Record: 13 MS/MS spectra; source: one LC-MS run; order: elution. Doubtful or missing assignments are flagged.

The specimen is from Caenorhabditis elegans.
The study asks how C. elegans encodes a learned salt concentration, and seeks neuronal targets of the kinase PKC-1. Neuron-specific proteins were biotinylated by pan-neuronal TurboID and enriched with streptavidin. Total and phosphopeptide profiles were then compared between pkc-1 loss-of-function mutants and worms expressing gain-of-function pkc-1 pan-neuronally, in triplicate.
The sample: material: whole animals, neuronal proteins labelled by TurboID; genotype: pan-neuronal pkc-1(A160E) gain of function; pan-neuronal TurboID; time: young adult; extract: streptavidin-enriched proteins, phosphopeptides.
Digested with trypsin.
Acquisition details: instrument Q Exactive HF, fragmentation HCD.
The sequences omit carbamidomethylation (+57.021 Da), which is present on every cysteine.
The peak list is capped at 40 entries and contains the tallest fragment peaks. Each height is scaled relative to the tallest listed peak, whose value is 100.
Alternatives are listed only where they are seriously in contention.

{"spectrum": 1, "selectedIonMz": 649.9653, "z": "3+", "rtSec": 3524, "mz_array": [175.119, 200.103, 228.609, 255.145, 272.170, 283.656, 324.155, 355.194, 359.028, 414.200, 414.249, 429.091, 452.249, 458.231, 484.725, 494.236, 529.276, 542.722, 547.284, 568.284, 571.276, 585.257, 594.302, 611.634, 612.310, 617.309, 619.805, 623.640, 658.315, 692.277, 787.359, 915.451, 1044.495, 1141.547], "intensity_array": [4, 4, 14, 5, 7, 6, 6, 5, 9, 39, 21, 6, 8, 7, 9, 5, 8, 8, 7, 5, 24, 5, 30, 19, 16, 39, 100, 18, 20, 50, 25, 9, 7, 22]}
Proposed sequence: RTSS[Phospho]PTPPEKEEDAAPR
Probability: 60%
Alternative assignments: RTS[Phospho]SPTPPEKEEDAAPR (prob. 20%); RT[Phospho]SSPTPPEKEEDAAPR (prob. 10%); RTSSPT[Phospho]PPEKEEDAAPR (prob. 5%)
The site of the modification is ambiguous.
Fragment assignments (best match): y1 (175.12), y2-NH3 (255.15), y2 (272.17), internal PPE (324.16), y4 (414.25), internal PPEK (452.25), y8^2 (458.23), y5 (529.28), y10^2 (571.28), b6-H3PO4 (612.31), precursor-H3PO4^3 (617.31), y11^2 (619.81), y6 (658.32), b6-H2O (692.28), y7 (787.36), y8 (915.45), y9 (1044.50), y10 (1141.55)

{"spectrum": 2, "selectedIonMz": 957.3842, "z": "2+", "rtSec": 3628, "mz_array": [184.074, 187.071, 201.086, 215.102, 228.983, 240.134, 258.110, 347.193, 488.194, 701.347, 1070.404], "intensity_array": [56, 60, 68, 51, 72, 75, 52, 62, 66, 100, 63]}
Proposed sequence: VDAETAQESDS[Phospho]PQEAEK
Probability: 75%
Alternative assignments: VDAETAQES[Phospho]DSPQEAEK (prob. 15%)
The site of the modification is ambiguous.
Fragment assignments (best match): b2 (215.10), y3 (347.19), y6 (701.35), y9 (1070.40)

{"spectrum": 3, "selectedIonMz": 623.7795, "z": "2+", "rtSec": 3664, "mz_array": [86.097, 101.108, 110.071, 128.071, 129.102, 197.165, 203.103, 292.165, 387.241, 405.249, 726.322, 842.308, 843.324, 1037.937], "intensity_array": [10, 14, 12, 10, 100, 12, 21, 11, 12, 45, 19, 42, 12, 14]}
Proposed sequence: KYIPCSS[Phospho]PSK
Probability: 30%
Alternative assignments: KYIPCSSPS[Phospho]K (prob. 15%); KYIPCS[Phospho]SPSK (prob. 15%)
The site of the modification is ambiguous.
Fragment assignments (best match): immonium L/I (86.10), a1 (101.11), y1-H2O (129.10), b2 (292.17), b3-H2O (387.24), b3 (405.25), y7 (842.31)

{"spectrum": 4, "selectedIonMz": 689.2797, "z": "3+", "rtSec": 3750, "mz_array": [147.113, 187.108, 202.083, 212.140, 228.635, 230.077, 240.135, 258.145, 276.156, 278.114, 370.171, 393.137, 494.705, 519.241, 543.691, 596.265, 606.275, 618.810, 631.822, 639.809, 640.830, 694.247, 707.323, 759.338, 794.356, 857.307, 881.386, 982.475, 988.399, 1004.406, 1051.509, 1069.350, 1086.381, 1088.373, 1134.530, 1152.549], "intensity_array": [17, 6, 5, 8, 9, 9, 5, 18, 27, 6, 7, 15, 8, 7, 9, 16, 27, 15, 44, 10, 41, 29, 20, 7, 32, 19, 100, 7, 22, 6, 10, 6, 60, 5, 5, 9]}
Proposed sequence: KGDS[Phospho]PEYNDVSSTSNEEK
Probability: 99%
Alternative assignments: none found
Calculated monoisotopic mass: 2064.8161 Da
Error: +0.6 ppm
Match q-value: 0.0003
Fragment assignments: y1 (147.11), internal VS (187.11), internal SN (202.08), internal ND (230.08), y2-H2O (258.15), y2 (276.16), internal YN (278.11), b4-H3PO4 (370.17), b9-H3PO4^2 (494.71), y4 (519.24), b9^2 (543.69), b6-H3PO4 (596.27), y5 (606.28), b6 (694.25), y6 (707.32), b7-H3PO4 (759.34), y7 (794.36), b7 (857.31), y8 (881.39), b9-H3PO4 (988.40), b9-NH3 (1069.35), b9 (1086.38)

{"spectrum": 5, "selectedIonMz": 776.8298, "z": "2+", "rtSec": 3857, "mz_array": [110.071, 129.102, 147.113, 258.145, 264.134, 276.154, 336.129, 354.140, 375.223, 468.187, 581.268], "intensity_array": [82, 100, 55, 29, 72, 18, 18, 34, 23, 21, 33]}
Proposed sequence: SEHNIDS[Phospho]SVEVEK
Probability: 55%
Alternative assignments: SEHNIDSS[Phospho]VEVEK (prob. 45%)
The site of the modification is ambiguous.
Fragment assignments (best match): immonium H (110.07), y1-H2O (129.10), y1 (147.11), y2-H2O (258.15), y2 (276.15), b3-H2O (336.13), b3 (354.14), y3 (375.22), b4 (468.19), b5 (581.27)

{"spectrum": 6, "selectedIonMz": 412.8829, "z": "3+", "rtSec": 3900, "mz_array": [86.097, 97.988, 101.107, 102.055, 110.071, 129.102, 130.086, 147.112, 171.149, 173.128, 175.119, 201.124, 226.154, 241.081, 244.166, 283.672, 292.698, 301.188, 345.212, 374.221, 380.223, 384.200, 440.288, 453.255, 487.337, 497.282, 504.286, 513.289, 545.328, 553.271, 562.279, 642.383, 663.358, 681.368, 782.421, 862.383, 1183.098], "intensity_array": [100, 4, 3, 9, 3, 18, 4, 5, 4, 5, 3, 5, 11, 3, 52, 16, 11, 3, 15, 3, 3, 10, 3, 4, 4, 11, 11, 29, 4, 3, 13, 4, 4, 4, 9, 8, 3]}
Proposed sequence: LSRAS[Phospho]PSLTPK
Probability: 98%
Alternative assignments: none found
Calculated monoisotopic mass: 1235.6275 Da
Error: -0.5 ppm
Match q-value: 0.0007
Fragment assignments: immonium L/I (86.10), immonium K (101.11), y1-H2O (129.10), y1-NH3 (130.09), y1 (147.11), a2 (173.13), b2 (201.12), y2-H2O (226.15), y2 (244.17), y3 (345.21), precursor-H3PO4^3 (380.22), y4-H2O (440.29), b5-H3PO4 (497.28), y10-H3PO4^2 (513.29), y5 (545.33), y10-H2O^2 (553.27), y10^2 (562.28), y6 (642.38), b7-H3PO4 (681.37)

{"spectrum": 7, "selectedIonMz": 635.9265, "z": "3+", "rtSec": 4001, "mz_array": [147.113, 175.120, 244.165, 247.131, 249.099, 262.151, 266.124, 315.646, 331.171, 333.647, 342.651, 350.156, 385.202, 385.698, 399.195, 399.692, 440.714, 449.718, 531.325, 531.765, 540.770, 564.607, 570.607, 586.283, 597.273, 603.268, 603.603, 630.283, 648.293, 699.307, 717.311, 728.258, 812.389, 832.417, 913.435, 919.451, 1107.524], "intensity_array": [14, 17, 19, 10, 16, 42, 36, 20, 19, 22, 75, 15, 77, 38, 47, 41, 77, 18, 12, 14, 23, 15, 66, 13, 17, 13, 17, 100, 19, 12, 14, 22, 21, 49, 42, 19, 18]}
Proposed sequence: HQHHSGIT[Phospho]LSPSDS[Phospho]SR
Probability: 50%
Alternative assignments: HQHHSGITLS[Phospho]PSDS[Phospho]SR (prob. 25%); HQHHS[Phospho]GITLSPSDS[Phospho]SR (prob. 15%)
The site of the modification is ambiguous.
Fragment assignments (best match): y1 (175.12), b2-NH3 (249.10), y2 (262.15), b2 (266.12), y6-H3PO4^2 (315.65), y3-H3PO4 (331.17), b6-H2O^2 (333.65), b6^2 (342.65), b7^2 (399.20), b8-H3PO4^2 (440.71), b10-H3PO4^2 (540.77), precursor-H3PO4^3 (603.27), precursor-H3PO4^3 M+1 (603.60), y6-H3PO4 (630.28), y7-H3PO4 (717.31), y6 (728.26)

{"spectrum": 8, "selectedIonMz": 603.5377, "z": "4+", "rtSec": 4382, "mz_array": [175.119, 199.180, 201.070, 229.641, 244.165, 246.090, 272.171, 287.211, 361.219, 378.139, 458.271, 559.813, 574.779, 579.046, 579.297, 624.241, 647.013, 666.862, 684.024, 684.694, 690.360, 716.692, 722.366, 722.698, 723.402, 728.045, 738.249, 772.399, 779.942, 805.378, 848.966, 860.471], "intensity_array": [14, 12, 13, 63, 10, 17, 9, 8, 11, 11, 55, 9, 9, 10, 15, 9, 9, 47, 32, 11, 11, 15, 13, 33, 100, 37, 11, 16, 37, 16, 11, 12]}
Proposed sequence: MNEENHILSQTRPVS[Phospho]HPVSR
Probability: 80%
Alternative assignments: none found
Fragment assignments: y1 (175.12), y4^2 (229.64), b2 (246.09), y3 (361.22), b6^2 (378.14), y4 (458.27), precursor-H3PO4^4 (579.05), precursor-H3PO4^4 M+1 (579.30), y12-H3PO4^2 (666.86), y18^3 (722.70), y13-H3PO4^2 (723.40), b6-NH3 (738.25), y13^2 (772.40), y14-H3PO4^2 (779.94), y8-H3PO4 (860.47)

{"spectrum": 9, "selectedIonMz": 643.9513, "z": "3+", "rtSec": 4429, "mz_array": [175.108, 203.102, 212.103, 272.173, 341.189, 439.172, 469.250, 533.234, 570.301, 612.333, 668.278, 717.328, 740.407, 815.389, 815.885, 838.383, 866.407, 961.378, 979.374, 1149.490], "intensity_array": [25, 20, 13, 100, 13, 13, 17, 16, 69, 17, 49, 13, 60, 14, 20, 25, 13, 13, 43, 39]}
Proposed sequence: TTCDREESLGLTQS[Phospho]PR
Probability: 99%
Alternative assignments: none found
Calculated monoisotopic mass: 1928.8299 Da
Error: +1.1 ppm
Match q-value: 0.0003
Fragment assignments: a2 (175.11), b2 (203.10), y2 (272.17), y3-H3PO4 (341.19), y3 (439.17), y4-H3PO4 (469.25), y5-H3PO4 (570.30), y5 (668.28), y7-H3PO4 (740.41), y14-H3PO4^2 (815.39), y14-H3PO4^2 M+1 (815.89), y7 (838.38), b8-H2O (961.38), b8 (979.37), b10 (1149.49)

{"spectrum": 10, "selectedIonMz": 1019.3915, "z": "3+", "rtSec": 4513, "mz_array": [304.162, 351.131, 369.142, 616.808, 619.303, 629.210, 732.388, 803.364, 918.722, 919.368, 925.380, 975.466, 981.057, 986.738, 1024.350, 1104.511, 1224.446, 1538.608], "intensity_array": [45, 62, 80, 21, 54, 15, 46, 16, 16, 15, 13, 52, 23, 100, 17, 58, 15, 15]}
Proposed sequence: ADES[Phospho]EDHEEAEEEEDKENEISVEER
Probability: 90%
Alternative assignments: none found
Calculated monoisotopic mass: 3055.1575 Da
Error: -1.6 ppm
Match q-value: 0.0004
Fragment assignments: y2 (304.16), y10^2 (616.81), y5 (619.30), b6-H3PO4 (629.21), y6 (732.39), y13^2 (803.36), y8 (975.47), precursor-H3PO4^3 (986.74), b9-H3PO4 (1024.35), y9 (1104.51)

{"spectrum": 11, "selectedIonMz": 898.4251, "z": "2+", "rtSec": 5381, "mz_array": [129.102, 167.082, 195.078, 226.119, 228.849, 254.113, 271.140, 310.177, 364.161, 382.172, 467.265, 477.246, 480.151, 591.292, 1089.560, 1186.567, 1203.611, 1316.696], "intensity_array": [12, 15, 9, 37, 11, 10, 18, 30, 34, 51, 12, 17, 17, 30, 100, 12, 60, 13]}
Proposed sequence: SS[Phospho]PQINPINNNNIYK
Probability: 80%
Alternative assignments: S[Phospho]SPQINPINNNNIYK (prob. 10%)
The site of the modification is ambiguous.
Fragment assignments (best match): y1-H2O (129.10), internal PQ (226.12), b3-H3PO4 (254.11), y2 (310.18), b4-H3PO4 (382.17), b4 (480.15), y9 (1089.56), y10 (1203.61), y11 (1316.70)

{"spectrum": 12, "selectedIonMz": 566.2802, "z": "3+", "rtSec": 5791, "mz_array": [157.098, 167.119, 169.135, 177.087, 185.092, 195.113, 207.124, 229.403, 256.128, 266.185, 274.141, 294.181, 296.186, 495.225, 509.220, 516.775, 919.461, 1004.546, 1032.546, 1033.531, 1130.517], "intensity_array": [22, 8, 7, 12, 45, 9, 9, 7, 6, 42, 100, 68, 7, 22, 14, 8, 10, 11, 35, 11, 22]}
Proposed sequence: RMSVT[Phospho]QPHLPPVPSA
Probability: 50%
Alternative assignments: RMS[Phospho]VTQPHLPPVPSA (prob. 40%)
The site of the modification is ambiguous.
Fragment assignments (best match): internal PS-CO (157.10), internal PP-CO (167.12), y2 (177.09), internal PS (185.09), internal PP (195.11), y3-H2O (256.13), y3 (274.14), internal PPV (294.18), b8^2 (509.22), b9-H3PO4^2 (516.78), b8-H3PO4 (919.46), b9-H3PO4 (1032.55), b9 (1130.52)

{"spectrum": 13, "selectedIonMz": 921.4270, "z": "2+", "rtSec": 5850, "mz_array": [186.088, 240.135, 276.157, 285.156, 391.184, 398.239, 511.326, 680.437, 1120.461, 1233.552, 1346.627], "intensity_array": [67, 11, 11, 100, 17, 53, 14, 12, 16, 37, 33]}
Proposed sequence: ANVIILS[Phospho]EDSSEIDEK
Probability: 55%
Alternative assignments: ANVIILSEDSS[Phospho]EIDEK (prob. 20%); ANVIILSEDS[Phospho]SEIDEK (prob. 15%)
The site of the modification is ambiguous.
Fragment assignments (best match): b2 (186.09), y2 (276.16), b3 (285.16), y3 (391.18), b4 (398.24), b5 (511.33), y10-H3PO4 (1120.46), y11-H3PO4 (1233.55), y12-H3PO4 (1346.63)